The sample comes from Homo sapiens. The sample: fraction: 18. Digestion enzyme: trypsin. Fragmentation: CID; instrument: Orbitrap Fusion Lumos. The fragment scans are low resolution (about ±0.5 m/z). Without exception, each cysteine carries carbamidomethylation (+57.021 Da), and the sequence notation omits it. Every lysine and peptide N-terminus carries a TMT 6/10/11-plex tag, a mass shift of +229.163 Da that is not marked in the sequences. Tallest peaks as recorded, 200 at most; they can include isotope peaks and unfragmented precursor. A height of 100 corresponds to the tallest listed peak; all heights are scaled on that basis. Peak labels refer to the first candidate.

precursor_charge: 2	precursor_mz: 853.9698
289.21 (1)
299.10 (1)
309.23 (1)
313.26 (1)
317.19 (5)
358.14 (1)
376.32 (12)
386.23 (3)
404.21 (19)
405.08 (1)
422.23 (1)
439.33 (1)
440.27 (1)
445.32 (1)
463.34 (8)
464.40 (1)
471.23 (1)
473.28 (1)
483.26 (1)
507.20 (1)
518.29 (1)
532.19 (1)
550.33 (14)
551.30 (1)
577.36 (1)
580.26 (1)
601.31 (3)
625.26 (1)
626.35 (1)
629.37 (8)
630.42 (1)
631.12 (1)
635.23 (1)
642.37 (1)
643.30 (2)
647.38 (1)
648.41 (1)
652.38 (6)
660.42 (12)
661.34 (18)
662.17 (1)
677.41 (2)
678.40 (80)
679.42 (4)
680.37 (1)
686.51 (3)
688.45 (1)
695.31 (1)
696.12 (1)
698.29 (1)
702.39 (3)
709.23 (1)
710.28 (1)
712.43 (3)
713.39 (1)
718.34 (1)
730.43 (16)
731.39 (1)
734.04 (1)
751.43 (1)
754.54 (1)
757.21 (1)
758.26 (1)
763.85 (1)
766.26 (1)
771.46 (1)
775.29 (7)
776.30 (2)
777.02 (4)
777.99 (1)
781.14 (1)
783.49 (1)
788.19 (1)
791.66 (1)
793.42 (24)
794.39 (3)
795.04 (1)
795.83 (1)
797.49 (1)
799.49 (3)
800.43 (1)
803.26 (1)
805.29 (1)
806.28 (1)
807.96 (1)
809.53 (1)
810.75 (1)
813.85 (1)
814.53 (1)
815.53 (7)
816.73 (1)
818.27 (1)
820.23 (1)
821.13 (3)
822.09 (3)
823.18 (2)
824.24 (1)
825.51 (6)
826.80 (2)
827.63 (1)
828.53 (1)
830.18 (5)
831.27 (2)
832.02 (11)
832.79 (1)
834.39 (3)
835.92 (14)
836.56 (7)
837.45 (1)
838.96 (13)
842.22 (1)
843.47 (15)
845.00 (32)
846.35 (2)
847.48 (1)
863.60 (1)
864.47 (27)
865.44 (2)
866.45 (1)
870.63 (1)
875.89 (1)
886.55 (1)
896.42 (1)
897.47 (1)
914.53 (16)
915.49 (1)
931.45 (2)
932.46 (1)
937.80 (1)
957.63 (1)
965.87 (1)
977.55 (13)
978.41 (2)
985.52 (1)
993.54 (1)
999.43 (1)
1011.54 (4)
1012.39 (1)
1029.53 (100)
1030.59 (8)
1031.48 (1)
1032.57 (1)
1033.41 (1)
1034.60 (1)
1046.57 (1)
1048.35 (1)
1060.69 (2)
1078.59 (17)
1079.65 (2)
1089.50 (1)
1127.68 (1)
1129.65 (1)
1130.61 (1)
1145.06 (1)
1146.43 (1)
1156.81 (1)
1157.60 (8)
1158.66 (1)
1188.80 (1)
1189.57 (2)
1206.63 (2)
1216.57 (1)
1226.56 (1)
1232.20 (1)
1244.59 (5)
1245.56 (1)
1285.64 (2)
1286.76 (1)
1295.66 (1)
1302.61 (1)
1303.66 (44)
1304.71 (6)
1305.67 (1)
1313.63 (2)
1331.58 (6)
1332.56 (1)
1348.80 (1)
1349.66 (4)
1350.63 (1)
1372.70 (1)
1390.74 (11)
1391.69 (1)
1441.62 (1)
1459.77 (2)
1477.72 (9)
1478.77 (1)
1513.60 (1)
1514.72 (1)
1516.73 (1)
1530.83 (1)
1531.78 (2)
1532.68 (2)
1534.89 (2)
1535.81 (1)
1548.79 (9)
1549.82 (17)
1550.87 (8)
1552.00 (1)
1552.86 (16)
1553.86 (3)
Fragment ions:
y1 +K	376.32
y2 +S	463.34
y3 +S	550.33
y4 +Q	678.40
y5 +D	793.42
y6 +A	864.47
y7 +L	977.55
y8 +T	1078.59
y9 +Q	1206.63
y10 +P	1303.66
y10^2+	652.38
y11 +S	1390.74
b1 +S	317.19
b2 +S	404.21
b4 +PQ	629.37
b5 +T	730.43
b6 +L	843.47
b7 +A	914.53
b8 +D	1029.53
b9 +Q	1157.60
b10 +S	1244.59
b11 +S	1331.58
y4-18	660.42
y4-17	661.34
y10-18	1285.64
b2-18	386.23
b5-18	712.43
b6-18	825.51
b8-18	1011.54
a4	601.31
a5	702.39
a6	815.53
precursor-18^2+	845.00
b2 iso1	405.08
y2 iso1	464.40
y3 iso1	551.30
b4 iso1	630.42
y4-17 iso1	662.17
y4 iso1	679.42
b5 iso1	731.39
y5 iso1	794.39
y6 iso1	865.44
b7 iso1	915.49
y7 iso1	978.41
b8-18 iso1	1012.39
b8 iso1	1030.59
y8 iso1	1079.65
b9 iso1	1158.66
b10 iso1	1245.56
y10-18 iso1	1286.76
y10 iso1	1304.71
b11 iso1	1332.56
y11 iso1	1391.69
ID: SSPQTLADQSSK 0.99
PTMs: only the fixed ones; Molecular formula: C66[13C]8H125N17[15N]2O26; Calculated mass: 1705.9252 Da; Matched intensity: 69%; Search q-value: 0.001; Source protein: Fatty acid CoA ligase Acsl3 (ACSL3, O95573); Protein's organism: Homo sapiens; Neutral mass: 1705.925 Da; Residues whose order the peaks leave open: none